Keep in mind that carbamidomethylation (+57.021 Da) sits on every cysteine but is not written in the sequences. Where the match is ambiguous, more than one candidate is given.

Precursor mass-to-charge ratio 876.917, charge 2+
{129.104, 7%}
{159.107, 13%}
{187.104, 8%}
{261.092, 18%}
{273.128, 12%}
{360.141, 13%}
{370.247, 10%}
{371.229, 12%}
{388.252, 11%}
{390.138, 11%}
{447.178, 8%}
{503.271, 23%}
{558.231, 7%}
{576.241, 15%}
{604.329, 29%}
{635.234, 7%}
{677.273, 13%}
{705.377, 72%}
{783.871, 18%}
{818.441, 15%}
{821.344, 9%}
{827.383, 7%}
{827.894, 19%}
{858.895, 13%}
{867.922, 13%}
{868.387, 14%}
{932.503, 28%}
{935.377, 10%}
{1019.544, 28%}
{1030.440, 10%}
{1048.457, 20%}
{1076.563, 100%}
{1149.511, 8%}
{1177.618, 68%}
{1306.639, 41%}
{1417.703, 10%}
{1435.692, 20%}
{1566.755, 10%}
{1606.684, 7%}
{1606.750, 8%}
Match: SVMEETGSNITTDQLK - very high
Calculated mass: 1751.8247 Da | Explained intensity: 80% | Observed mass: 1751.819 Da | Residues whose order the peaks leave open: S1-V2, T12-D13, Q14-L15
Annotation:
{129.104, 7%} (y1-H2O)
{159.107, 13%} (n/a)
{187.104, 8%} (b2)
{261.092, 18%} (int ME)
{273.128, 12%} (n/a)
{360.141, 13%} (int EET)
{370.247, 10%} (y3-H2O)
{371.229, 12%} (y3-NH3)
{388.252, 11%} (y3)
{390.138, 11%} (n/a)
{447.178, 8%} (n/a)
{503.271, 23%} (n/a)
{558.231, 7%} (b5-H2O)
{576.241, 15%} (b5)
{604.329, 29%} (y5)
{635.234, 7%} (n/a)
{677.273, 13%} (b6)
{705.377, 72%} (y6)
{783.871, 18%} (y14²⁺)
{818.441, 15%} (n/a)
{821.344, 9%} (b8)
{827.383, 7%} (n/a)
{827.894, 19%} (n/a)
{858.895, 13%} (n/a)
{867.922, 13%} (parent-H2O²⁺)
{868.387, 14%} (n/a)
{932.503, 28%} (y8)
{935.377, 10%} (b9)
{1019.544, 28%} (y9)
{1030.440, 10%} (b10-H2O)
{1048.457, 20%} (b10)
{1076.563, 100%} (y10)
{1149.511, 8%} (b11)
{1177.618, 68%} (y11)
{1306.639, 41%} (y12)
{1417.703, 10%} (y13-H2O)
{1435.692, 20%} (y13)
{1566.755, 10%} (y14)
{1606.684, 7%} (n/a)
{1606.750, 8%} (b15)

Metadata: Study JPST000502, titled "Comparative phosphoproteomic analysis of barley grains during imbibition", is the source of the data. Conditions of this sample: organism: Hordeum vulgare; strain: Golden Promise; material: embryo; extract: phosphopeptide enrichment (HAMMOC, titania). Peptides were generated by digestion with trypsin. The peptides were measured on TripleTOF 5600.